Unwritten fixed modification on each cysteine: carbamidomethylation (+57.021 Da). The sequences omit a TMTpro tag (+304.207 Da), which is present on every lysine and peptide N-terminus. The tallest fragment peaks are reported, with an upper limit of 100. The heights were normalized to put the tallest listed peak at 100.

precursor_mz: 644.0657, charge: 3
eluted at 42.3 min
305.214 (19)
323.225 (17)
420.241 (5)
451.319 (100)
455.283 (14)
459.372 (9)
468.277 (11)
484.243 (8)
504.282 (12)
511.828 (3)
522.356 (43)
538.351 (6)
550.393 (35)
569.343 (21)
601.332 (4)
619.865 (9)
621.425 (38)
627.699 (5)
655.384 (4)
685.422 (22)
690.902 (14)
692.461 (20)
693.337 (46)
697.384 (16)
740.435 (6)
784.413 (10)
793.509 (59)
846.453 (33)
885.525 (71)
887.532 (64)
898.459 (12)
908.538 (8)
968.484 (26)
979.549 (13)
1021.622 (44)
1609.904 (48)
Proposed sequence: KGDLDTAAVK
Confidence: confident, 99%
Molecular formula: C67[13C]21H151N15[15N]6O25
Theoretical neutral mass: 1929.1717 Da
From protein: DNA topoisomerase 2-beta (TOP2B, Q02880)
Residues: 1262-1271
Taxon: Homo sapiens
Observed mass: 1929.175 Da
Assignments: y1 at 451.319; y5 at 793.509; y7 at 1021.622; y3 at 621.425; y2 at 550.393; b5^2+ at 569.343; y4 at 692.461; intact tag at 305.214; b8^2+ at 690.902; b3^2+ at 455.283; b6^2+ at 619.865; y6 at 908.538; b9^2+ at 740.435; b7^2+ at 655.384; b4^2+ at 511.828

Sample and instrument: Biological source: Homo sapiens. Urea lysis, reduction/alkylation, Lys-C digestion, TMTpro 16-plex labelling, pooling, high-pH reversed-phase fractionation into 24 concatenated fractions; nanoLC C18 120-min gradient, Q Exactive HF-X, top-20 DDA. Recorded for this sample: run type: fraction series; extract: whole proteome (no phospho-enrichment); tmt channels: vehicle (DMSO) or ALK inhibitor (AL1), monoculture or coculture with fibroblasts, 4 replicates each; fraction: 17.